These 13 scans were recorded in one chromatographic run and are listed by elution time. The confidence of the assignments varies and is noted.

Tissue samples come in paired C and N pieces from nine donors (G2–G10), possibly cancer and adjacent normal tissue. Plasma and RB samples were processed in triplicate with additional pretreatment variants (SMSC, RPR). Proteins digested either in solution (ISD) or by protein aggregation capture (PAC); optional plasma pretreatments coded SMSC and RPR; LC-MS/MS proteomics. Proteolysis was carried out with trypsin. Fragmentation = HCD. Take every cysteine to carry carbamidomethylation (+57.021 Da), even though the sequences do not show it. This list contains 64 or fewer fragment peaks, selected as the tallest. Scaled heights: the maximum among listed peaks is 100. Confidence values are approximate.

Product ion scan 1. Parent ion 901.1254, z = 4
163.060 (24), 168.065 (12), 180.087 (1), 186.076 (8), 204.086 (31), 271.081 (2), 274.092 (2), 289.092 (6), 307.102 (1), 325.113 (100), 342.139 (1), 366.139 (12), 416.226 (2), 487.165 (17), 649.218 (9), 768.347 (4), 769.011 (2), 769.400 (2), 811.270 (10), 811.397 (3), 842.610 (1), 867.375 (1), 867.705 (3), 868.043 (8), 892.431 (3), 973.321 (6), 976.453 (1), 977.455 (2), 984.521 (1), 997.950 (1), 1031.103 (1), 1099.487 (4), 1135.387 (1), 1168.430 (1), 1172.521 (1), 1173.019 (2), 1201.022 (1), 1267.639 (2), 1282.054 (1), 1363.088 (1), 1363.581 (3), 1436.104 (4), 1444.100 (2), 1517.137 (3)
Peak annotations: no ion series assigned
Peptide matches: unidentified

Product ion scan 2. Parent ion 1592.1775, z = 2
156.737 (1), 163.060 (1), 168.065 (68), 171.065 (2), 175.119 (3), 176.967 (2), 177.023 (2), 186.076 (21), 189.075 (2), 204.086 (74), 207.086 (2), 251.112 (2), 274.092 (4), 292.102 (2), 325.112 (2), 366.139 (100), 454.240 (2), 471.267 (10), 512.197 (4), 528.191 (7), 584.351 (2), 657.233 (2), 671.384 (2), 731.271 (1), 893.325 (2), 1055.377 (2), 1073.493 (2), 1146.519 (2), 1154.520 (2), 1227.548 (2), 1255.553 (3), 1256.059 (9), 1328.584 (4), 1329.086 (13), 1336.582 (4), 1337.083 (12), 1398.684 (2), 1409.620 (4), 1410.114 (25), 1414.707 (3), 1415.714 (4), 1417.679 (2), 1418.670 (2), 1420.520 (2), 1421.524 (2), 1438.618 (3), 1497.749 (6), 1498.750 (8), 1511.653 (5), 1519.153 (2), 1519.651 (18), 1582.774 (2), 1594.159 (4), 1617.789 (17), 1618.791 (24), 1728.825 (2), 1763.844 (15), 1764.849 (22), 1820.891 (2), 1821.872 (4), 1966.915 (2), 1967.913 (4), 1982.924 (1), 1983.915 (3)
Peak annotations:
168.065 ox HexNAc-2H2O
175.119 y1+
186.076 ox HexNAc-H2O
204.086 ox HexNAc
366.139 ox HexHexNAc
454.240 y4-NH3+
471.267 y4+
512.197 ox HexHexNAcFuc
528.191 ox Hex2HexNAc
584.351 y5+
671.384 y6+
1414.707 Y0+
1415.714 Y0+ M+1
1617.789 Y1+
1618.791 Y1+ M+1
1763.844 Y1+Fuc+
1764.849 Y1+Fuc+ M+1
1820.891 Y2+
1966.915 Y2+Fuc+
1967.913 Y2+Fuc+ M+1
1982.924 Y3+
1983.915 Y3+ M+1
Peptide matches:
* VTPACNTSLPAQR, glycosylated (about 1769 Da of glycan, composition uncertain) (highly likely, 90%)

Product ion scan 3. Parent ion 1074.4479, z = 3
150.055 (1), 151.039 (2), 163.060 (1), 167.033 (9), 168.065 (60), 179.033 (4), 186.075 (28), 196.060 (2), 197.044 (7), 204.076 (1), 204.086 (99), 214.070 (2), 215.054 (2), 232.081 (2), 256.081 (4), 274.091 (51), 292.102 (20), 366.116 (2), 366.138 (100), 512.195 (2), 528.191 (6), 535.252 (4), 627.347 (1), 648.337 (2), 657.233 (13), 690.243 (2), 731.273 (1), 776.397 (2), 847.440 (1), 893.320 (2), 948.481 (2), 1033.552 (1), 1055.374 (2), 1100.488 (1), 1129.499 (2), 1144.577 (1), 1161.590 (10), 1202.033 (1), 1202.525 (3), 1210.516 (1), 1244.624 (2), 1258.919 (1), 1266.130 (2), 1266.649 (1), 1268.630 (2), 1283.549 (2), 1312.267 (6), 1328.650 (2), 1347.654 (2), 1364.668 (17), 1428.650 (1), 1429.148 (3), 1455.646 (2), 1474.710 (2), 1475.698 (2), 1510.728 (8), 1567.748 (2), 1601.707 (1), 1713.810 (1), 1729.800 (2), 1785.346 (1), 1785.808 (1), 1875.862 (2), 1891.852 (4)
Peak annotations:
168.065 ox HexNAc-2H2O
186.075 ox HexNAc-H2O
204.086 ox HexNAc
274.091 ox NeuAc-H2O
292.102 ox NeuAc
366.138 ox HexHexNAc
512.195 ox HexHexNAcFuc
528.191 ox Hex2HexNAc
535.252 y4+
627.347 b6+
648.337 y5+
657.233 ox HexHexNAcNeuAc
776.397 y6+
847.440 y7+
948.481 y8+
1161.590 Y0+
1364.668 Y1+
1510.728 Y1+Fuc+
1567.748 Y2+
1713.810 Y2+Fuc+
1729.800 Y3+
1891.852 Y4+
Peptide matches:
* N(+2059.73)VTAQICIDK (highly likely, 90%)

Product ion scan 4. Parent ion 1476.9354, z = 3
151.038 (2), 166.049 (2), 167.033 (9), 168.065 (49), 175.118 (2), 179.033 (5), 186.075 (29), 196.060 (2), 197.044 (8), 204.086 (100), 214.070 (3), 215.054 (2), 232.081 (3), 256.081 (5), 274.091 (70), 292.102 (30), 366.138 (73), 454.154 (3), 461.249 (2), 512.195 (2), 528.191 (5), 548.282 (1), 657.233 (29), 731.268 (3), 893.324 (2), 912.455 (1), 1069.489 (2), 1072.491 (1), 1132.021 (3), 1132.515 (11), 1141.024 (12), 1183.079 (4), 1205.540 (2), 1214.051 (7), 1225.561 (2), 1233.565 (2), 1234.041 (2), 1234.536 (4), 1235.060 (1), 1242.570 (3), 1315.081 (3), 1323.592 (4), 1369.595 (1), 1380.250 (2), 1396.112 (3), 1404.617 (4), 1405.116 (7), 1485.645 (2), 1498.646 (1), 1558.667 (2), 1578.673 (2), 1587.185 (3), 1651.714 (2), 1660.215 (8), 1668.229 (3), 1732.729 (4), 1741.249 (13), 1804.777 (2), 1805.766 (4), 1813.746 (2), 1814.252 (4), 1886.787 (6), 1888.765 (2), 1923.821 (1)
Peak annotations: no ion series assigned
Peptide matches: no peptide assigned

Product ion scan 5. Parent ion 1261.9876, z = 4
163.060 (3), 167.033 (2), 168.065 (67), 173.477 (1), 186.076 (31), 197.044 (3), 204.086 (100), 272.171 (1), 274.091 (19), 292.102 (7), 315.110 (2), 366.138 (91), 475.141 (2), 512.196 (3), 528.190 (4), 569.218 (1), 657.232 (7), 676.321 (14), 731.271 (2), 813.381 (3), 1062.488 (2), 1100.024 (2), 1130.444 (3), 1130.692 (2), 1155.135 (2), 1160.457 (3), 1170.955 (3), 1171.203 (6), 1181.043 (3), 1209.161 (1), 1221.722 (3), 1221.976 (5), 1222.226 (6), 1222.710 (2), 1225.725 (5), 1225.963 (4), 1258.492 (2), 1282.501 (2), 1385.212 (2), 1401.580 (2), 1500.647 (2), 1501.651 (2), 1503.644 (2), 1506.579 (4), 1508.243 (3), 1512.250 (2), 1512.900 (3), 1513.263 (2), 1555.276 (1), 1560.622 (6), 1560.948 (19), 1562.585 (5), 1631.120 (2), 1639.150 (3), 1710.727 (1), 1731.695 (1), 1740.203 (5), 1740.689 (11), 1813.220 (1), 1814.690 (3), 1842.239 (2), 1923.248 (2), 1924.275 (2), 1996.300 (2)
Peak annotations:
168.065 ox HexNAc-2H2O
186.076 ox HexNAc-H2O
204.086 ox HexNAc
272.171 y2+
315.110 b3+
366.138 ox HexHexNAc
475.141 b4+
512.196 ox HexHexNAcFuc
528.190 ox Hex2HexNAc
676.321 y5+
813.381 y6+
1160.457 Y1+++
1209.161 Y1+Fuc+++
1401.580 y11+
1500.647 y12+
1501.651 y12+ M+1
1740.203 Y1++
1813.220 Y1+Fuc++
Peptide matches:
* CGPCPAGFTGNGSHCTDVNECNAHPCFPR, glycosylated (about 1769 Da of glycan, composition uncertain) (highly likely, 90%)

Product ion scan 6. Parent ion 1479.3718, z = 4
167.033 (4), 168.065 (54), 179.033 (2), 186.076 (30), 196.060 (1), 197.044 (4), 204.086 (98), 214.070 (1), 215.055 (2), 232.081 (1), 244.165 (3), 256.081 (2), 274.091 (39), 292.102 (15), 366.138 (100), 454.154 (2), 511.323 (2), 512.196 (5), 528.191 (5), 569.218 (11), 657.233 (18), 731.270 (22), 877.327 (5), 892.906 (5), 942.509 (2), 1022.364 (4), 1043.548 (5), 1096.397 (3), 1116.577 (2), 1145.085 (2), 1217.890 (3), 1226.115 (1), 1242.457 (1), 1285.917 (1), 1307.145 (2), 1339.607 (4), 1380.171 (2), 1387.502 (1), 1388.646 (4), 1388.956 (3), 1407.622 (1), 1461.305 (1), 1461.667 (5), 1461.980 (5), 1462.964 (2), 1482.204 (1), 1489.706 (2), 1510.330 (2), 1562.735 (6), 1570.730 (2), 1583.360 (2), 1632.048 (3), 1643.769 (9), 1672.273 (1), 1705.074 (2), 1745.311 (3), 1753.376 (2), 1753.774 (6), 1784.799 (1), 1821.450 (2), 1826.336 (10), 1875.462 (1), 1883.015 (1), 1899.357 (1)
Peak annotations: no ion series assigned
Peptide matches: no confident match

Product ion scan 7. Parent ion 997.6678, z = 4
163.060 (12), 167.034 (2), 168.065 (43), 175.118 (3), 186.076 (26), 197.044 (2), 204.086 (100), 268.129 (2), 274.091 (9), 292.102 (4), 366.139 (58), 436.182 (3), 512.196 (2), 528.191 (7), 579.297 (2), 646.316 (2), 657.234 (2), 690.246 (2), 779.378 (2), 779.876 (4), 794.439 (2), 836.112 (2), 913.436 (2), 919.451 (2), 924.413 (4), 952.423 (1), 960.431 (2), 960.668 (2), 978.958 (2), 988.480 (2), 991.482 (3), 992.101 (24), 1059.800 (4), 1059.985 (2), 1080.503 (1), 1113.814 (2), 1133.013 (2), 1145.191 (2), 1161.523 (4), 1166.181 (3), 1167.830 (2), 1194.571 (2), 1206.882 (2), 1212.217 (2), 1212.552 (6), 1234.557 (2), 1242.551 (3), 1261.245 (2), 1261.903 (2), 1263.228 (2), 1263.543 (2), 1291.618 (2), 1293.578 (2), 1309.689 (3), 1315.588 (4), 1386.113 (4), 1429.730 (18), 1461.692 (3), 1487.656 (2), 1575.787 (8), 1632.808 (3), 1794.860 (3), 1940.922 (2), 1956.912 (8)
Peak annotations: no ion series assigned
Peptide matches: none found

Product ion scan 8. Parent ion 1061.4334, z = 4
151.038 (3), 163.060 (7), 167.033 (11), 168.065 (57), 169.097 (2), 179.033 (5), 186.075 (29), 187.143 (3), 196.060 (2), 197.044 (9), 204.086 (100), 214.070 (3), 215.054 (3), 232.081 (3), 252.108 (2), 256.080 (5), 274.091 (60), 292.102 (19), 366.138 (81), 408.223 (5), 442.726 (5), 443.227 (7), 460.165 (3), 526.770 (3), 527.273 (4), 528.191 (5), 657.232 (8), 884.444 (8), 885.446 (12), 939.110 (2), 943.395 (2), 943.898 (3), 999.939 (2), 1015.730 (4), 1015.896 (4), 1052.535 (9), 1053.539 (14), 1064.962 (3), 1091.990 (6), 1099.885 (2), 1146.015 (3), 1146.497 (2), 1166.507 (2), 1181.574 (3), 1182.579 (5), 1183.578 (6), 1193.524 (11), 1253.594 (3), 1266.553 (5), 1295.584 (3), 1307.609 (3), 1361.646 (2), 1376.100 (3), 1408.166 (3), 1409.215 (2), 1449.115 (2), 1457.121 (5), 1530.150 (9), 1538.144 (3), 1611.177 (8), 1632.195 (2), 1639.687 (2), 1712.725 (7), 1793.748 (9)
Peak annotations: no ion series assigned
Peptide matches: unknown

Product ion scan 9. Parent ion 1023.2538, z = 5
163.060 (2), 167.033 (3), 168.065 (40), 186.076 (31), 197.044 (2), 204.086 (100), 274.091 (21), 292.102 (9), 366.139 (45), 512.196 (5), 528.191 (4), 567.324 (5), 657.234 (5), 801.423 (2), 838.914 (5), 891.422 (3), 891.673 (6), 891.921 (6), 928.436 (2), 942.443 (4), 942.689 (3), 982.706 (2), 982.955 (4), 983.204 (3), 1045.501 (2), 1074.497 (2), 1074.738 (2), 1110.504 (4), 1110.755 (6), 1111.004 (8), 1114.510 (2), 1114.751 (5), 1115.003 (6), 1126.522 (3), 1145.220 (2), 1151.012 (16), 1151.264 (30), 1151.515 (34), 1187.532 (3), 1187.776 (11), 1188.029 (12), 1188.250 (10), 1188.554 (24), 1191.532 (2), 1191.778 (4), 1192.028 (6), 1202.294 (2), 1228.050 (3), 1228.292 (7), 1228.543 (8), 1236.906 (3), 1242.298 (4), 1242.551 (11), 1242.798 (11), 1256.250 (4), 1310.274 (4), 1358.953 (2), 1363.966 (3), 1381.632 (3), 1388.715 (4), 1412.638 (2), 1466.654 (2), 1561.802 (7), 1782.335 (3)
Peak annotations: no ion series assigned
Peptide matches: no peptide assigned

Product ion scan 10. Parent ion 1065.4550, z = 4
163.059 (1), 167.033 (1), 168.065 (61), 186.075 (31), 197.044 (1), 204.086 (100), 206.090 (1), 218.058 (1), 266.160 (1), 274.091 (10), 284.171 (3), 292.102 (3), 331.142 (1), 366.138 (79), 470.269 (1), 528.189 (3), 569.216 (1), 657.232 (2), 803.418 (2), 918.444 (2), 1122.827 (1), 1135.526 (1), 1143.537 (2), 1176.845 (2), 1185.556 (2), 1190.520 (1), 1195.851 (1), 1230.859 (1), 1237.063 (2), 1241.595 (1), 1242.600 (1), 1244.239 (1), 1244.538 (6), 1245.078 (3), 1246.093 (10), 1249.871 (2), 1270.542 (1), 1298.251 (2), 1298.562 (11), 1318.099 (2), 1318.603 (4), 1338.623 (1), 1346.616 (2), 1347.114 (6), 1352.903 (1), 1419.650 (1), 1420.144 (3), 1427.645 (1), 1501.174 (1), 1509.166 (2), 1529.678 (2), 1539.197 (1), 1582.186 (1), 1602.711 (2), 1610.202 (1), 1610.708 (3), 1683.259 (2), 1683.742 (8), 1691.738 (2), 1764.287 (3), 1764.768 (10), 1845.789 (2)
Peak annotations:
168.065 ox HexNAc-2H2O
186.075 ox HexNAc-H2O
204.086 ox HexNAc
218.058 b2+
266.160 y2-H2O+
284.171 y2+
331.142 b3+
366.138 ox HexHexNAc
470.269 y4+
528.189 ox Hex2HexNAc
803.418 y6+
918.444 y7+
1143.537 Y0++
1241.595 y10+
1242.600 y10+ M+1
1245.078 Y1++
1318.099 Y1+Fuc++
1318.603 Y1+Fuc++ M+1
1346.616 Y2++
1347.114 Y2++ M+1
1419.650 Y2+Fuc++
1420.144 Y2+Fuc++ M+1
1427.645 Y3++
Peptide matches:
* CGLSQSQGNLSHVDWFSVHK plus an N-glycan near 1972 Da; its composition is open, taking the precursor as the M+1 isotope peak (highly likely, 90%)

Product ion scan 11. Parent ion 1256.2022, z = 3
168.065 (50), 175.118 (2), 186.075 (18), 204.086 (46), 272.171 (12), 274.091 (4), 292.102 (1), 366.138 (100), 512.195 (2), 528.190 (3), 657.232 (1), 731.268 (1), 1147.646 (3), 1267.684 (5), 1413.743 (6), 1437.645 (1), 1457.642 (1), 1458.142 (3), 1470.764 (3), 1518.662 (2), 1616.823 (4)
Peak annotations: no ion series assigned
Peptide matches: no confident match

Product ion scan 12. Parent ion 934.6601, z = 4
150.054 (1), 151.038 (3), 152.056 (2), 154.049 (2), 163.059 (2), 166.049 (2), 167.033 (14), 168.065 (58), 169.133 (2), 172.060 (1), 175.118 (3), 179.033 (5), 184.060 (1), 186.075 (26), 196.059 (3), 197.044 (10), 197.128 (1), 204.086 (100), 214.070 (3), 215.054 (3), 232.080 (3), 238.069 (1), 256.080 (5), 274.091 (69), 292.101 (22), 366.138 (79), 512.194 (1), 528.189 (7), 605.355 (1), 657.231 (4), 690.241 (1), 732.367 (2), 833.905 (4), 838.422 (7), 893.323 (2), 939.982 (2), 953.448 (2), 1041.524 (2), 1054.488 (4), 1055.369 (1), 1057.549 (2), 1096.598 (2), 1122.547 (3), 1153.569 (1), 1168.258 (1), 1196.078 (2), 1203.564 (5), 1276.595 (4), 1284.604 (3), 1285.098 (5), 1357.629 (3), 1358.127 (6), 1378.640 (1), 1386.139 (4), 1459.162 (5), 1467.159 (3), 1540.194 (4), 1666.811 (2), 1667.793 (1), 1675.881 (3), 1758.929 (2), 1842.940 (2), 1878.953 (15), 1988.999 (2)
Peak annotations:
168.065 ox HexNAc-2H2O
169.133 int. PV-CO
175.118 y1+
186.075 ox HexNAc-H2O
197.128 int. PV
204.086 ox HexNAc
274.091 ox NeuAc-H2O
292.101 ox NeuAc
366.138 ox HexHexNAc
512.194 ox HexHexNAcFuc
528.189 ox Hex2HexNAc
605.355 b6-NH3+
657.231 ox HexHexNAcNeuAc
732.367 y12++
838.422 y6+
939.982 Y1++
953.448 y7+
1041.524 Y2++
1054.488 y8+
1122.547 Y3++
1153.569 y9+
1203.564 Y4++
1284.604 Y5++
1285.098 Y5++ M+1
1675.881 Y0+
1878.953 Y1+
Peptide matches:
* VLPVN(+2059.73)VTDYCQLVR (highly likely, 90%)

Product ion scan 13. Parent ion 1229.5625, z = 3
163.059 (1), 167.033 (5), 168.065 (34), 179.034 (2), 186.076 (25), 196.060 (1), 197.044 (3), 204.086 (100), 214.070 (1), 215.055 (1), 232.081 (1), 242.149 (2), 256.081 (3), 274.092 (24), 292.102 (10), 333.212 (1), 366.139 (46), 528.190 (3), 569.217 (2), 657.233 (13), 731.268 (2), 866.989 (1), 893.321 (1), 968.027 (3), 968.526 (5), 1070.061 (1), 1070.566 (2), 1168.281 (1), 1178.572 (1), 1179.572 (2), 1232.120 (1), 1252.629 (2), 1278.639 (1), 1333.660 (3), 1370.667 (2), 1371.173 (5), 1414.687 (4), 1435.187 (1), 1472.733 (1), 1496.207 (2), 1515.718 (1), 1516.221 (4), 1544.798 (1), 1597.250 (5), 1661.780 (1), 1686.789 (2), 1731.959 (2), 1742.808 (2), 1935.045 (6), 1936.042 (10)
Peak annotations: no ion series assigned
Peptide matches: no confident match